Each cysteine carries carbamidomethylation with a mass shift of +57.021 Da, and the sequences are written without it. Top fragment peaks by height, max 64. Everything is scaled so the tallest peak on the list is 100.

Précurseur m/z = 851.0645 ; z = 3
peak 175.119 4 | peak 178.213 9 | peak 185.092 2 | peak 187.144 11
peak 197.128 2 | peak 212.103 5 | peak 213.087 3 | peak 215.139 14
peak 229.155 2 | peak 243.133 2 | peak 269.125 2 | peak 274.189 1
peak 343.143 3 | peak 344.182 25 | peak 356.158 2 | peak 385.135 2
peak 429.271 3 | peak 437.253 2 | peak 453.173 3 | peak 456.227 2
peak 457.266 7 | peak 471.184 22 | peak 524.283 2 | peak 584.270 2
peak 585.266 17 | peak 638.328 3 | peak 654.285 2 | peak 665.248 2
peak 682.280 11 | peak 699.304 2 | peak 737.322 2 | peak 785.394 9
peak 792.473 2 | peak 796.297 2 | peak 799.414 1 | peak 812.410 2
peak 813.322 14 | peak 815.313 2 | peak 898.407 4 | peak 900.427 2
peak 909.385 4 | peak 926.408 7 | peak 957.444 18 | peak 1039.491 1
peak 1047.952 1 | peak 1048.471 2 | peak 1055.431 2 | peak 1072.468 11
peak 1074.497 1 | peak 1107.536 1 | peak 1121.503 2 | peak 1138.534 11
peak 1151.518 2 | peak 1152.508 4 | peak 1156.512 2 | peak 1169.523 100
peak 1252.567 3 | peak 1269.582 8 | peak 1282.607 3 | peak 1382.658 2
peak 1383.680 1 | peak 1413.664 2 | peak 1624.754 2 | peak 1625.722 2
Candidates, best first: {"TLEIPGNSDPNMIPDGDFNSYVR": "99%"}
Modifications: none | Chemical formula: C110H167N29O39S | Calculated monoisotopic mass: 2550.1697 Da | Mass error: +0.8 ppm | Share of listed intensity explained: 80% | Cleavages seen: 17 of 22 | Order not fixed by the main ion series: T1-L2, P5-S8, P10-N11
Fragment annotation:
- y1, 175.12
- int. DP-CO, 185.09
- a2, 187.14
- b2-H2O, 197.13
- int. PN, 212.10
- int. DP, 213.09
- b2, 215.14
- int. LE, 243.13
- int. PGN, 269.13
- y2, 274.19
- int. PNM, 343.14
- b3, 344.18
- int. PGNS, 356.16
- int. PDGD, 385.14
- a4, 429.27
- y3, 437.25
- int. PNMI, 456.23
- b4, 457.27
- int. PGNSD, 471.18
- y4, 524.28
- y10^2, 585.27
- y5, 638.33
- y6, 785.39
- b8, 812.41
- y7, 900.43
- y8, 957.44
- y19^2, 1047.95
- y9-NH3, 1055.43
- y9, 1072.47
- b11-NH3, 1121.50
- b11, 1138.53
- y10-H2O, 1151.52
- y10-NH3, 1152.51
- y10, 1169.52
- b12-NH3, 1252.57
- b12, 1269.58
- y11, 1282.61
- b13, 1382.66
- y12, 1413.66
- y14, 1624.75

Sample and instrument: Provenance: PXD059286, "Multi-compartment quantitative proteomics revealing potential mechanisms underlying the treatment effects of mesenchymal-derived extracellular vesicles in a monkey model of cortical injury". The material is from Macaca mulatta. Conditions of this sample: material: depleted plasma; health: cortical injury of primary motor cortex; time: 14 days after injury (before second infusion). Enzyme used for proteolysis: trypsin. The measurements used Orbitrap Fusion Lumos as the mass spectrometer and HCD for fragmentation.